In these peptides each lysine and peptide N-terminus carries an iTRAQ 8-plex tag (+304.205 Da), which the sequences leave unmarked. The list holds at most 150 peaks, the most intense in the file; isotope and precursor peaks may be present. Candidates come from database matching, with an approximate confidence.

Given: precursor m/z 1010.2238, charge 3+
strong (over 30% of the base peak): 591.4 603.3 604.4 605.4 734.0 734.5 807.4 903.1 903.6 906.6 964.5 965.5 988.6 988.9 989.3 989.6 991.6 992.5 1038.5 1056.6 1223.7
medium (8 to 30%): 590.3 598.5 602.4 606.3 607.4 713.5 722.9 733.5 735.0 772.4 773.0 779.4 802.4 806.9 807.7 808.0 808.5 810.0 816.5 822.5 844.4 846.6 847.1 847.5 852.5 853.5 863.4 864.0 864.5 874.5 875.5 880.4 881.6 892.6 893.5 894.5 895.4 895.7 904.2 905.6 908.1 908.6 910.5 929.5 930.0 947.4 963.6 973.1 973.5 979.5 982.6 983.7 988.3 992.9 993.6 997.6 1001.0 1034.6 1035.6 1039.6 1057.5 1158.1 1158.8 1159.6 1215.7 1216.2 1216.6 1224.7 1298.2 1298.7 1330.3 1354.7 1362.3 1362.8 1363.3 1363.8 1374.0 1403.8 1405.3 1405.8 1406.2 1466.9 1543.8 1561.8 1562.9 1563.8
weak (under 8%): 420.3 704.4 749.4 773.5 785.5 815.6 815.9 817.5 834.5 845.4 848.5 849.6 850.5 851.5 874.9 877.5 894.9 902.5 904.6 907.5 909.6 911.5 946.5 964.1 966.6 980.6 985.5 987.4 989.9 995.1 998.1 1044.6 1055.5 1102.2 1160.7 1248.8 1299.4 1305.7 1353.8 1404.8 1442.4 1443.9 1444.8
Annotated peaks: {"590.3": "b3-NH3", "598.5": "y2", "704.4": "y10++", "713.5": "y3", "734.0": "b9++", "779.4": "b5", "846.6": "b12++", "874.5": "b6-H2O", "892.6": "b6", "903.1": "b13++", "946.5": "b7-NH3", "963.6": "b7", "997.6": "y13++", "1034.6": "b8", "1035.6": "b8 iso1", "1055.5": "y6", "1158.1": "b18++", "1215.7": "b19++", "1223.7": "y8", "1224.7": "y8 iso1", "1298.2": "y20++", "1466.9": "b9", "1561.8": "y12", "1562.9": "y12 iso1"}
Peptide: QSSTALAAKPGALPANLDDM[Oxidation]K picked at isotope +1 [45%]; or QSSTALAAKPGALPAN[Deamidated]LDDM[Oxidation]K [35%]
The extra dalton could be deamidation or an isotope peak.
Protein's organism: Mus musculus; Observed mass: 3027.650 Da (M+1 peak)

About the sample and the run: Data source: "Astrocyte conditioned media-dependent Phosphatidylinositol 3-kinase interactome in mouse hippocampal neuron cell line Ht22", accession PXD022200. This one is from Mus musculus. Light formalin crosslinking, p85 PI3K immunoprecipitation, urea denaturation, TCEP/4-vinylpyridine, trypsin digest, iTRAQ 8plex, pooled; C18 pH 2 cleanup plus high-pH RP fractions; 260-min nano-LC C18, Orbitrap Fusion SPS-MS3 reporter quantification. Experimental condition: strain: Ht22; material: cells; extract: PI3K p85 immunoprecipitate; mixed channels: astrocyte conditioned media x3, cell-free media x3, blocking-peptide negative control. The digestion used trypsin. Instrument and fragmentation method: Orbitrap Fusion, CID. The fragment scans are low resolution (about ±0.5 m/z).